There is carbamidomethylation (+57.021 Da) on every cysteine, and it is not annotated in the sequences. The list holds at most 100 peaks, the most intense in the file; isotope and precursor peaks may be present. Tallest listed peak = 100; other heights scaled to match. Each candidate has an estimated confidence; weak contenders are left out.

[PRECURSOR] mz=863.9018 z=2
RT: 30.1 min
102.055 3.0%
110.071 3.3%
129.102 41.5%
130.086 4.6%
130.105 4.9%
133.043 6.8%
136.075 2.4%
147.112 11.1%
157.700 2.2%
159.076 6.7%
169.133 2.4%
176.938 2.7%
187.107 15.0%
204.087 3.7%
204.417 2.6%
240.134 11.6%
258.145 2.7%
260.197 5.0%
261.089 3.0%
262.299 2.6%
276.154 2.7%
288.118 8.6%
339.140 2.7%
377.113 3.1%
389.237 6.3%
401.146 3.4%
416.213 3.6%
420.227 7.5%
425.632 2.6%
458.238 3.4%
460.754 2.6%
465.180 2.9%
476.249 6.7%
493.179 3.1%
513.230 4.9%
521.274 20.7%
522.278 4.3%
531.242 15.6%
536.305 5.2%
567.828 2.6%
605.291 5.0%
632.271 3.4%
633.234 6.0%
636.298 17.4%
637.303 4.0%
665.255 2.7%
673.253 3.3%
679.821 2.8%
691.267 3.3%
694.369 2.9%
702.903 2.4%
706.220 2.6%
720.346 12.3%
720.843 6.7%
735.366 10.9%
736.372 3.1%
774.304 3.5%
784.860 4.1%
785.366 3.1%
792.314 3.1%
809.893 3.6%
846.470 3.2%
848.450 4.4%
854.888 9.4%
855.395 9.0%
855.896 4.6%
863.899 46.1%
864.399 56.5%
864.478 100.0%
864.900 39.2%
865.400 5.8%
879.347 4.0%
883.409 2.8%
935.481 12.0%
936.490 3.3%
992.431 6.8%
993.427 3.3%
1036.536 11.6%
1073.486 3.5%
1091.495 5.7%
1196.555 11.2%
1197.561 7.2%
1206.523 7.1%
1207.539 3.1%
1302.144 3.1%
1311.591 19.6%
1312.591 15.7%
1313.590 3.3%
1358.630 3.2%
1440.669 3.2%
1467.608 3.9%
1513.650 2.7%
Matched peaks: 147.112 y1, 260.197 y2, 420.227 y3, 521.274 y4, 636.298 y5, 735.366 y6, 848.450 y7, 935.481 y8, 1036.536 y9, 1196.555 y10, 1311.591 y11, 720.346 y12^2, 784.860 y13^2, 159.076 b2, 288.118 b3, 416.213 b4, 531.242 b5, 691.267 b6, 792.314 b7, 879.347 b8, 992.431 b9, 1091.495 b10, 1206.523 b11, 1467.608 b13, 129.102 y1-H2O, 130.086 y1-NH3, 513.230 b5-H2O, 673.253 b6-H2O, 774.304 b7-H2O, 1073.486 b10-H2O, 854.888 p-H2O^2, 863.899 p^2, 240.134 internal EK-H2O, 258.145 internal EK, 377.113 internal DCT, 102.055 Imm-E, 133.043 Imm-C(cam), 130.105 y1-H2O 13C, 522.278 y4 13C, 637.303 y5 13C, 720.843 y12^2 13C, 736.372 y6 13C, 785.366 y13^2 13C, 855.395 p-H2O^2 13C, 855.896 p-H2O^2 13C2, 864.399 p^2 13C, 864.900 p^2 13C2, 865.400 p^2 13C3, 936.490 y8 13C, 993.427 b9 13C, 1197.561 y10 13C, 1312.591 y11 13C, 1313.590 y11 13C2
Best match: TGEKDCTSLVDTCLK
Chance of being right: 99%
Mods: only the fixed ones; Molecular formula: C69H119N19O28S2; Calculated monoisotopic mass: 1725.7913 Da; Precursor error: -1.3 ppm; Explained intensity: 69%; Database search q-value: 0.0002; Protein match: CD59 glycoprotein-like (LOC116291007, A0A6P8HMV9); Protein positions: 35-49

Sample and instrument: Sample from Actinia fragacea. Sample details: extract: SDT buffer protein extract, trypsin digest. enzyme=trypsin. For these measurements the instrument was Q Exactive HF.